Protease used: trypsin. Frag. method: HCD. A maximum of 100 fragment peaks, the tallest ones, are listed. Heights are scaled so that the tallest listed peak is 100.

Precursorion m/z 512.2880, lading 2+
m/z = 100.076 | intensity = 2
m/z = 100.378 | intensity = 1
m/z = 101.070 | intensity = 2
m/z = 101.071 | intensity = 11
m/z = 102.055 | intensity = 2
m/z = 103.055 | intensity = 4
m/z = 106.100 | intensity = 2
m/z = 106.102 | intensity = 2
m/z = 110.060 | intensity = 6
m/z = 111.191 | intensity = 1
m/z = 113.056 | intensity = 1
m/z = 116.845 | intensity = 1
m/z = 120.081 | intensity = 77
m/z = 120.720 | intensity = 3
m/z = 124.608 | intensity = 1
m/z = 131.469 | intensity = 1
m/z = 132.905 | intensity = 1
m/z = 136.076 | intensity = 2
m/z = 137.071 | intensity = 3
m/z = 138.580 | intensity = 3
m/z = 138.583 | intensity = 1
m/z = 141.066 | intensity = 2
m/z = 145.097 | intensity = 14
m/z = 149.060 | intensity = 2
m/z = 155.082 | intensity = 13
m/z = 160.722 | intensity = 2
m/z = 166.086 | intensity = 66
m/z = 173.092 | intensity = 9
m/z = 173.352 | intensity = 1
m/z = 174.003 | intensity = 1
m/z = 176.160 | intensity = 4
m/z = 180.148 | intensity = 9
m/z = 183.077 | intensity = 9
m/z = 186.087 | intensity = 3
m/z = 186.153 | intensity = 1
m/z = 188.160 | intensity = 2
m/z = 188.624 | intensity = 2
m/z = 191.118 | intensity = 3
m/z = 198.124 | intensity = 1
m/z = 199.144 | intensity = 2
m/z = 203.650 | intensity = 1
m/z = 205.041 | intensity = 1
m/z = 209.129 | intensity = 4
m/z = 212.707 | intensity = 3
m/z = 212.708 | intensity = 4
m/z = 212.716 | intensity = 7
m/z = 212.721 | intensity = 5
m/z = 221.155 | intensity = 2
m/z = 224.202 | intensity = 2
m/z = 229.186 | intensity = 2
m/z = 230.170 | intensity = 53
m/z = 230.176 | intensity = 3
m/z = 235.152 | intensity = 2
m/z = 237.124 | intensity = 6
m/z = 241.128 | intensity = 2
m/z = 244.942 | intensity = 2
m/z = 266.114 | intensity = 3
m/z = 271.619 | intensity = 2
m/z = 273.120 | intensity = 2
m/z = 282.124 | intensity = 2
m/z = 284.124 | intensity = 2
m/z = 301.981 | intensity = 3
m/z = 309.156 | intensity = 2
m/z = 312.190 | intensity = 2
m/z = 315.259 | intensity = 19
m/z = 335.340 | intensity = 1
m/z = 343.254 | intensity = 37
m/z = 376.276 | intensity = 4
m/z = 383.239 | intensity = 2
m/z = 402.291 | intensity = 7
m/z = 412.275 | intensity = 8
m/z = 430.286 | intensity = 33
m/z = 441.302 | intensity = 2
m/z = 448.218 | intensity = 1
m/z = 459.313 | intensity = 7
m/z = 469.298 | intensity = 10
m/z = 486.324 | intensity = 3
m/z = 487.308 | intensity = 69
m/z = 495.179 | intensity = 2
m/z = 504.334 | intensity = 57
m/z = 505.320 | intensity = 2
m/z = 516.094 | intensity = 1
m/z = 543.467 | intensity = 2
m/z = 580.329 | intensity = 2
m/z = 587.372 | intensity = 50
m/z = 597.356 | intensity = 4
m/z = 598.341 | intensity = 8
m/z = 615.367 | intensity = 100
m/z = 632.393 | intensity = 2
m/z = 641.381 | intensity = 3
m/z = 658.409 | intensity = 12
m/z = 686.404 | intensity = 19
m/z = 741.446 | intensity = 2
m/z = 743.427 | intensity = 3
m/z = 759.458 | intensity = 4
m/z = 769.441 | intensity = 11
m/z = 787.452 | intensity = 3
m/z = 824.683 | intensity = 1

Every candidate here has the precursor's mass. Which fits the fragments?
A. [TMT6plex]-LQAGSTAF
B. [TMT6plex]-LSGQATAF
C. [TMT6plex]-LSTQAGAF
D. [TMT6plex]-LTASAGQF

Answer: B, [TMT6plex]-LSGQATAF. Compare the matched b and y ions: 5 for A, 8 for B, 5 for C and 2 for D.

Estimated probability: 99%
Peaks accounted for:
101.071  immonium Q
120.081  immonium F
145.097  int AT-CO
155.082  int AT-H2O
166.086  y1+
173.092  int AT
186.087  int GQ
230.170  intact tag
237.124  y2+
273.120  int SGQ
315.259  a1+
343.254  b1+
402.291  a2+
412.275  b2-H2O+
430.286  b2+
459.313  a3+
469.298  b3-H2O+
487.308  b3+
587.372  a4+
597.356  b4-H2O+
598.341  b4-NH3+
615.367  b4+
658.409  a5+
686.404  b5+
759.458  a6+
769.441  b6-H2O+
787.452  b6+